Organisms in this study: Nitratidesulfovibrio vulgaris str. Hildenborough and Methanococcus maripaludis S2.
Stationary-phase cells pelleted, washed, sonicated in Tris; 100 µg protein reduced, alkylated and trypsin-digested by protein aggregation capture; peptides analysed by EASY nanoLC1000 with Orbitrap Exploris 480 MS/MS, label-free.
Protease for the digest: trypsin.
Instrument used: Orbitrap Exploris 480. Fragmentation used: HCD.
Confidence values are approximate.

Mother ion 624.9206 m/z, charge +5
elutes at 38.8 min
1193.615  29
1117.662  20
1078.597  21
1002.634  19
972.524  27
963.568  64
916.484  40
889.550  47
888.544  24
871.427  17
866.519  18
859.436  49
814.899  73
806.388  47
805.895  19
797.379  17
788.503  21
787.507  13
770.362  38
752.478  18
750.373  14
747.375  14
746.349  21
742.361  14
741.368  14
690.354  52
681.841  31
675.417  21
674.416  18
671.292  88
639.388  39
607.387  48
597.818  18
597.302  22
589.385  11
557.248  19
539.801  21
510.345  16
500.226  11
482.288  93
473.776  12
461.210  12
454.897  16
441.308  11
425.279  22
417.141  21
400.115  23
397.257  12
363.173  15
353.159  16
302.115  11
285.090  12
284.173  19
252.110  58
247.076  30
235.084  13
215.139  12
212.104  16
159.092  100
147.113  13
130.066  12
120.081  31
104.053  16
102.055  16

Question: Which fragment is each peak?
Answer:
imm. E	102.055
imm. F	120.081
y(1)	147.113
imm. W	159.092
PN internal	212.104
b(2)-17	235.084
b(2)	252.110
y(2)	284.173
WD internal	302.115
b(3)	353.159
y(3)	397.257
WDD internal	417.141
y(8)-17^2	473.776
y(8)^2	482.288
b(4)	500.226
y(4)	510.345
y(9)^2	539.801
b(5)	557.248
y(5)	639.388
b(6)	671.292
y(11)-17^2	681.841
y(11)^2	690.354
b(13)-18^2	741.368
b(13)^2	750.373
y(6)	752.478
b(7)	770.362
b(14)-18^2	805.895
b(14)-17^2	806.388
b(14)^2	814.899
y(7)	866.519
b(15)^2	871.427
y(8)	963.568
y(9)	1078.597
y(10)	1193.615

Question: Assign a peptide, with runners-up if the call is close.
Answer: NHTFGNVLERPFSEIWDDPNIELLHK
Posterior probability: 99%
Other possibilities: none